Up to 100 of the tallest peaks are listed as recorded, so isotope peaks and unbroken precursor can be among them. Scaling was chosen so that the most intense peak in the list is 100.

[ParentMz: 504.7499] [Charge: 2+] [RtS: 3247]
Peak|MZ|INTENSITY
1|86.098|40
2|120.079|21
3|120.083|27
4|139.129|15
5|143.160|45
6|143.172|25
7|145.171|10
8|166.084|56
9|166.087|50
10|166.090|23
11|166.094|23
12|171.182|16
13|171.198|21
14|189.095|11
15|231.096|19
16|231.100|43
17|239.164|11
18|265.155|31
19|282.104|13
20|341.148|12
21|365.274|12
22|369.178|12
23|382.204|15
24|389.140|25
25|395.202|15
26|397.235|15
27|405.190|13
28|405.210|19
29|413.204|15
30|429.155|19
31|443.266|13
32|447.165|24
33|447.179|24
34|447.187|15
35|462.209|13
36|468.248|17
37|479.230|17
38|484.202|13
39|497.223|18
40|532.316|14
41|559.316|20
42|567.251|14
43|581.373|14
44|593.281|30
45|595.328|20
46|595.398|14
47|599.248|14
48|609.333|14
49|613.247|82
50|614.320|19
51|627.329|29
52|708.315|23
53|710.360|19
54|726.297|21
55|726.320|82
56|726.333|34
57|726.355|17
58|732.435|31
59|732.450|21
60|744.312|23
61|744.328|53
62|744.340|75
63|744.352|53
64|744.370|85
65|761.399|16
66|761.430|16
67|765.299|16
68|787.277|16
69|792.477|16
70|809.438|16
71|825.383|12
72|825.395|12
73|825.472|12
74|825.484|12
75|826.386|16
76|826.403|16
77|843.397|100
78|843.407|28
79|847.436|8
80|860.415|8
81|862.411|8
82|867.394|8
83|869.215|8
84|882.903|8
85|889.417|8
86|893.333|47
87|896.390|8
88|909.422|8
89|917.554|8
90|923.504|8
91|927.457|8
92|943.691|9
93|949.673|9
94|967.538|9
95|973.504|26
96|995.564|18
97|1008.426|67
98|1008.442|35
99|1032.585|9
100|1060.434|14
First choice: TETDPSLVF, probability 0.95
Elemental formula: C45H69N9O17 | Calculated monoisotopic mass: 1007.4811 Da | Mass error: +4.1 ppm | Explained intensity: 19% | Backbone bonds with an ion: 4 of 8 | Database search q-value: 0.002 | Source protein: Nipped-B-like protein (NIPBL, Q6KC79) | Location: 1663-1671 | Taxon: Homo sapiens
Fragment matches: 613.247 [b6-18] | 744.340 [b7] | 166.087 [y1] | 86.098 [L/I immonium] | 726.333 [b7-18] | 265.155 [y2] | 843.407 [b8] | 447.179 [b4] | 120.079 [F immonium] | 429.155 [b4-18] | 231.096 [b2] | 825.395 [b8-18] | 889.417 [y8-18]

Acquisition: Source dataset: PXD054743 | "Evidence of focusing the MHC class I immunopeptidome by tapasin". Organism(s): Homo sapiens. Conditions of this sample: strain: LCL 721.220; material: B-lymphoblast cell line; genotype: HLA-B*44:05 W147A mutant with tapasin; extract: MHC class I immunoaffinity purified peptides, acid eluted; fraction: 1. Protease digestion: not performed. Tandem mass spectra were obtained on TripleTOF 5600.